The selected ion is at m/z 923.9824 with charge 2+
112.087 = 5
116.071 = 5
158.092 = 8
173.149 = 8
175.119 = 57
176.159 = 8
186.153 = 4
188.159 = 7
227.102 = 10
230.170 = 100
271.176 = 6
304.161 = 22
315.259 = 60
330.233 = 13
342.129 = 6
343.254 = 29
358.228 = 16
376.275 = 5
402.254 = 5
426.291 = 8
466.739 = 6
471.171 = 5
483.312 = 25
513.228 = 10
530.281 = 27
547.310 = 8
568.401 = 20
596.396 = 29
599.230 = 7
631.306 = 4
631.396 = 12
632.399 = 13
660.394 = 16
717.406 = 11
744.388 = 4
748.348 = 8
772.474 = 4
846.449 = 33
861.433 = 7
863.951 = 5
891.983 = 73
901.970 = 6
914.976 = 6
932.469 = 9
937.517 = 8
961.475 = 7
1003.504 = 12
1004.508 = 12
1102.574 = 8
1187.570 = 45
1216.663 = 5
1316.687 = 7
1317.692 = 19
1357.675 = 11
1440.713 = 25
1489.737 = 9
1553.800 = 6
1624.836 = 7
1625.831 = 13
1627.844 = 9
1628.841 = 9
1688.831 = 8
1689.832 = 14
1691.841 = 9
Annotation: 175.119 = y1 +R; 717.406 = y6; 846.449 = y7 +E; 961.475 = y8 +D; 1187.570 = y10 +PE; 1357.675 = y12 +GI; 343.254 = b1 +[+229.1629]-I; 547.310 = b3 +M[+15.9949]G; 660.394 = b4 +I; 158.092 = y1-NH3; 271.176 = y2-NH3; 1440.713 = y13-CH4SO; 426.291 = b2-CH4SO; 483.312 = b3-CH4SO; 596.396 = b4-CH4SO; 937.517 = b7-CH4SO; 315.259 = a1; 632.399 = a4; 891.983 = prec-CH4SO++; 914.976 = prec-H2O++; 342.129 = int PED; 471.171 = int PEDE; 599.230 = int PEDEQ; 112.087 = R-NH3 immonium; 230.170 = tag ion
Matches:
1. [+229.1629]-IM[+15.9949]GIPEDEQMGLLR (0.99)
Mods: a TMT 6/10/11-plex tag on the N-terminus and oxidation on M2
Elemental formula: C76[13C]4H136N19[15N]O25S2
Monoisotopic mass: 1845.9531 Da
Mass error: -1.6 ppm
Source protein: Myosin-9 (Myh9, Q8VDD5)
Observed mass: 1845.950 Da
Order not shown by the fragments: P5-E6, Q9-L13

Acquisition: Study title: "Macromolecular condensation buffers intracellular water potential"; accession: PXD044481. Material from Mus musculus was analysed. Experimental condition: material: primary lung fibroblasts; tmt channels: control, hypoosmotic, hyperosmotic, low temperature, high temperature (duplicates) mixed in one run. Protein digestion was performed with trypsin. Instrument used: Q Exactive. Fragmentation used: HCD.